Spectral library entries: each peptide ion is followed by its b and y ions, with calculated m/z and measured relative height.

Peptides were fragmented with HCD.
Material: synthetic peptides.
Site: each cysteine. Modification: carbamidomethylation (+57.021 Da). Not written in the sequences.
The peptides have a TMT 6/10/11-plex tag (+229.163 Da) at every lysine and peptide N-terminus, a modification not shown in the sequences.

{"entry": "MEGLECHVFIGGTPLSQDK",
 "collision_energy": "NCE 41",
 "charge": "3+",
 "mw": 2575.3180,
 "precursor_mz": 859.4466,
 "ms2": [[361.211, 14, "b1"], [376.276, 81, "y1"], [458.769, 1, "y6²⁺"], [490.253, 19, "b2"], [491.303, 21, "y2"], [543.749, 70, "b7²⁺"], [547.275, 33, "b3"], [593.283, 19, "b8²⁺"], [619.361, 15, "y3"], [660.359, 47, "b4"], [666.818, 6, "b9²⁺"], [706.393, 34, "y4"], [789.401, 91, "b5"], [819.477, 7, "y5"], [916.530, 33, "y6"], [949.432, 100, "b6"], [1017.578, 2, "y7"], [1074.599, 4, "y8"], [1086.491, 8, "b7"], [1131.621, 10, "y9"], [1244.705, 2, "y10"], [1332.628, 1, "b9"], [1391.773, 2, "y11"]]}

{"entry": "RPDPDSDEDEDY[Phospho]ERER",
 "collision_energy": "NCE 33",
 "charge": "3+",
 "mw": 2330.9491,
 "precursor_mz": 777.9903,
 "ms2": [[175.119, 7, "y1"], [230.635, 3, "y3²⁺"], [295.156, 1, "y4²⁺"], [299.679, 100, "b3²⁺"], [304.162, 2, "y2"], [386.271, 8, "b1"], [405.719, 20, "b5²⁺"], [416.671, 9, "y5²⁺"], [449.235, 1, "b6²⁺"], [460.263, 3, "y3"], [474.185, 3, "y6²⁺"], [506.749, 17, "b7²⁺"], [538.706, 9, "y7²⁺"], [571.270, 4, "b8²⁺"], [589.305, 1, "y4"], [596.219, 4, "y8²⁺"], [598.351, 41, "b3"], [628.783, 16, "b9²⁺"], [660.741, 12, "y9²⁺"], [693.305, 4, "b10²⁺"], [718.254, 1, "y10²⁺"], [750.818, 9, "b11²⁺"], [761.770, 18, "y11²⁺"], [810.431, 8, "b5"], [832.335, 7, "y5"], [867.810, 45, "y13²⁺"], [936.854, 2, "b13²⁺"], [947.362, 4, "y6"], [973.850, 5, "y15²⁺"], [1012.490, 6, "b7"], [1014.905, 1, "b14²⁺"], [1076.404, 4, "y7"], [1079.426, 3, "b15²⁺"], [1141.532, 1, "b8"], [1191.431, 2, "y8"], [1256.559, 3, "b9"], [1320.474, 2, "y9"], [1500.629, 2, "b11"], [1522.533, 3, "y11"], [1734.613, 4, "y13"]]}

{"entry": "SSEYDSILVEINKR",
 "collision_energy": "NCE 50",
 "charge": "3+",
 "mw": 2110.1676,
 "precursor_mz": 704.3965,
 "ms2": [[175.119, 80, "y1"], [266.692, 3, "y2²⁺"], [317.202, 44, "b1"], [380.256, 8, "y4²⁺"], [404.234, 36, "b2"], [444.777, 2, "y5²⁺"], [532.377, 4, "y2"], [533.277, 94, "b3"], [646.420, 3, "y3"], [696.340, 18, "b4"], [759.504, 7, "y4"], [811.367, 100, "b5"], [888.546, 5, "y5"], [898.399, 35, "b6"], [987.615, 6, "y6"], [1011.483, 8, "b7"], [1100.699, 5, "y7"], [1124.567, 3, "b8"]]}

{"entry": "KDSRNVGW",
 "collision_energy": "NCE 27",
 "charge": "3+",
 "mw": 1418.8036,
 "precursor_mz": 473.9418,
 "ms2": [[205.097, 36, "y1"], [262.119, 18, "y2"], [294.218, 8, "b1²⁺"], [351.731, 100, "b2²⁺"], [473.298, 97, "b4²⁺"], [530.319, 7, "b5²⁺"], [608.364, 11, "b7²⁺"], [631.331, 35, "y5"], [718.363, 35, "y6"]]}

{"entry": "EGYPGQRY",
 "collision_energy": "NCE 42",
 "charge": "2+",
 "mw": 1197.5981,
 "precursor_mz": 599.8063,
 "ms2": [[182.081, 10, "y1"], [338.182, 4, "y2"], [359.213, 20, "b1"], [416.234, 44, "b2"], [509.269, 5, "b7²⁺"], [523.262, 2, "y4"], [579.298, 100, "b3"], [620.315, 25, "y5"], [676.350, 4, "b4"], [733.372, 29, "b5"], [783.378, 5, "y6"], [840.400, 34, "y7"], [861.430, 14, "b6"]]}

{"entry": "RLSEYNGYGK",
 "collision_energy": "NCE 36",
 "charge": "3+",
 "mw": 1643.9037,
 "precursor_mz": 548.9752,
 "ms2": [[193.639, 4, "b1²⁺"], [250.181, 1, "b2²⁺"], [293.697, 4, "b3²⁺"], [298.684, 3, "y3²⁺"], [358.219, 27, "b4²⁺"], [376.276, 25, "y1"], [386.271, 4, "b1"], [433.297, 100, "y2"], [439.750, 12, "b5²⁺"], [496.772, 32, "b6²⁺"], [525.282, 34, "b7²⁺"], [586.387, 2, "b3"], [596.361, 23, "y3"], [606.814, 9, "b8²⁺"], [635.325, 4, "b9²⁺"], [653.382, 37, "y4"], [715.430, 12, "b4"], [767.425, 13, "y5"], [878.493, 7, "b5"], [930.488, 7, "y6"], [992.536, 5, "b6"], [1049.558, 14, "b7"], [1146.563, 1, "y8"], [1212.621, 3, "b8"]]}

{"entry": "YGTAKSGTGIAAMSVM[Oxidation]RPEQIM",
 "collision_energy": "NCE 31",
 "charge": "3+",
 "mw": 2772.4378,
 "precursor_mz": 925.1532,
 "ms2": [[263.142, 7, "y2"], [393.234, 29, "b1"], [490.302, 21, "b5²⁺"], [510.254, 14, "y8²⁺"], [533.818, 14, "b6²⁺"], [551.303, 7, "b3"], [562.329, 7, "b7²⁺"], [612.853, 36, "b8²⁺"], [617.296, 14, "y5"], [641.364, 50, "b9²⁺"], [697.906, 100, "b10²⁺"], [733.424, 100, "b11²⁺"], [768.943, 71, "b12²⁺"], [773.397, 14, "y6"], [834.463, 29, "b13²⁺"], [877.979, 21, "b14²⁺"], [1106.533, 7, "y9"], [1379.648, 7, "y12"]]}

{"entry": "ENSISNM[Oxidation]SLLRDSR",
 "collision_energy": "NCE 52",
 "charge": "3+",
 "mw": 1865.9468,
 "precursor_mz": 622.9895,
 "ms2": [[175.119, 28, "y1"], [262.151, 100, "y2"], [323.685, 1, "y5²⁺"], [359.213, 24, "b1"], [377.178, 10, "y3"], [380.227, 4, "y6²⁺"], [423.743, 1, "y7²⁺"], [473.256, 34, "b2"], [560.288, 40, "b3"], [673.372, 8, "b4"], [760.404, 5, "b5"], [874.447, 2, "b6"]]}

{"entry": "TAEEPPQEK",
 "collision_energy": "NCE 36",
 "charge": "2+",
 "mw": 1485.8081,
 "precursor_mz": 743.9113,
 "ms2": [[331.218, 21, "b1"], [376.276, 22, "y1"], [402.255, 13, "b2"], [414.245, 13, "y5²⁺"], [505.318, 6, "y2"], [531.298, 32, "b3"], [633.377, 5, "y3"], [660.340, 63, "b4"], [730.430, 21, "y4"], [757.393, 12, "b5"], [827.482, 100, "y5"], [956.525, 7, "y6"], [1085.568, 6, "y7"], [1111.547, 12, "b8"], [1156.605, 7, "y8"]]}

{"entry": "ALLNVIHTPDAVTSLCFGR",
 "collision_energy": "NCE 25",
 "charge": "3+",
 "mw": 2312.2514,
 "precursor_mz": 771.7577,
 "ms2": [[175.119, 3, "y1"], [495.819, 58, "b7²⁺"], [539.240, 1, "y4"], [546.342, 100, "b8²⁺"], [611.798, 5, "y11²⁺"], [641.418, 8, "b4"], [652.382, 8, "b10²⁺"], [662.322, 7, "y12²⁺"], [687.901, 5, "b11²⁺"], [730.851, 15, "y13²⁺"], [737.435, 7, "b12²⁺"], [740.487, 19, "b5"], [840.403, 9, "y7"], [853.571, 32, "b6"], [939.472, 4, "y8"], [990.630, 4, "b7"], [1010.509, 8, "y9"], [1091.677, 3, "b8"], [1125.536, 3, "y10"], [1222.589, 73, "y11"], [1323.636, 18, "y12"], [1460.695, 5, "y13"]]}

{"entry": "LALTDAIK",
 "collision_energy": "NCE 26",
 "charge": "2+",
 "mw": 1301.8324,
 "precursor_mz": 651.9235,
 "ms2": [[343.254, 60, "b1"], [376.276, 52, "y1"], [414.291, 44, "b2"], [489.360, 16, "y2"], [527.375, 44, "b3"], [560.397, 100, "y3"], [628.423, 20, "b4"], [675.424, 23, "y4"], [743.450, 90, "b5"], [776.472, 52, "y5"], [814.487, 17, "b6"], [889.556, 37, "y6"], [927.571, 27, "b7"], [960.593, 58, "y7"]]}